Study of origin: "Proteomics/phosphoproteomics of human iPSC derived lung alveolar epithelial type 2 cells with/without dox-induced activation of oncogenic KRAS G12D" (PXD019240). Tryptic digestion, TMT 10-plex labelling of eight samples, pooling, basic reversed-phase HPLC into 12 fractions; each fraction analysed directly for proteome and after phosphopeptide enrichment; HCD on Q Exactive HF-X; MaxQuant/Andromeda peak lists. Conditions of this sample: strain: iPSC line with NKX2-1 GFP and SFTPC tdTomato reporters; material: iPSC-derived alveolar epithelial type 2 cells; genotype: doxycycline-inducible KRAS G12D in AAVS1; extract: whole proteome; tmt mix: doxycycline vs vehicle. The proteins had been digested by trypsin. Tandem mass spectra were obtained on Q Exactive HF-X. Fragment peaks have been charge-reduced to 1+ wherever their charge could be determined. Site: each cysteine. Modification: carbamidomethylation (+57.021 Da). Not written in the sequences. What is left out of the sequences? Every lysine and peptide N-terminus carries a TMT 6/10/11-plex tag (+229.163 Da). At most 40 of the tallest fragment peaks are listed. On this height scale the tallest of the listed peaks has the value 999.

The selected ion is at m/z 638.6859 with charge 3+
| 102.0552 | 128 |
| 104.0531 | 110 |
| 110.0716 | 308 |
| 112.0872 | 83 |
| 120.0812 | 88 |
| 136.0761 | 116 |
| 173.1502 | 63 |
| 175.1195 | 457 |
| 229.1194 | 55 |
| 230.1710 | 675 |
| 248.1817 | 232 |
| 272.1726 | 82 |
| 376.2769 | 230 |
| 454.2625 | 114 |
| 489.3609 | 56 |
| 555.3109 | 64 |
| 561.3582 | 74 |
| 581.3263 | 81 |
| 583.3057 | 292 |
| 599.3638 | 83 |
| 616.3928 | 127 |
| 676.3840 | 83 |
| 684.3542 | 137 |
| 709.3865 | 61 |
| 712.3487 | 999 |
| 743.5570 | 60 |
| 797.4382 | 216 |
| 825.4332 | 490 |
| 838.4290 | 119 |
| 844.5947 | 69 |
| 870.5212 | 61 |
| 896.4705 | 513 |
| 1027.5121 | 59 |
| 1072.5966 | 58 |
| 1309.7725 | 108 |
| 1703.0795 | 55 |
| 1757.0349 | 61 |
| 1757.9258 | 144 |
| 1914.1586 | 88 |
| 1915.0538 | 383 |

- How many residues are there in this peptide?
  It contains 15 residues.

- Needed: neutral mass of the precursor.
  1913.036 Da = 3 × (m/z − 1.00728).

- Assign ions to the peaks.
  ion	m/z
y1 +R	175.1195
y5	616.3928
b2 +SH	454.2625
b3 +E	583.3057
b4 +E	712.3487
b5 +I	825.4332
b6 +A	896.4705
b7 +M	1027.5121
y5-NH3	599.3638
y8-NH3	870.5212
y10-NH3	1072.5966
a3	555.3109
a4	684.3542
a5	797.4382
Imm-E	102.0552
Imm-M	104.0531
Imm-H	110.0716
Imm-R-NH3	112.0872
cleaved tag	230.1710

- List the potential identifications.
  {"SHEEIAMATVTALRR": "99%"}

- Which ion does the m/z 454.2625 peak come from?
  The ion b2 accounts for m/z 454.2625: the first 2 residues (SH), charge 1+.

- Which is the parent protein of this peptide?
  Fructose-bisphosphate aldolase A (ALDOA, P04075), residues 245 to 259.

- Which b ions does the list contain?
  b2, b3, b4, b5, b6 and b7.

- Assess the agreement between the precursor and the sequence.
  +0.2 ppm, based on a calculated m/z of 638.6858.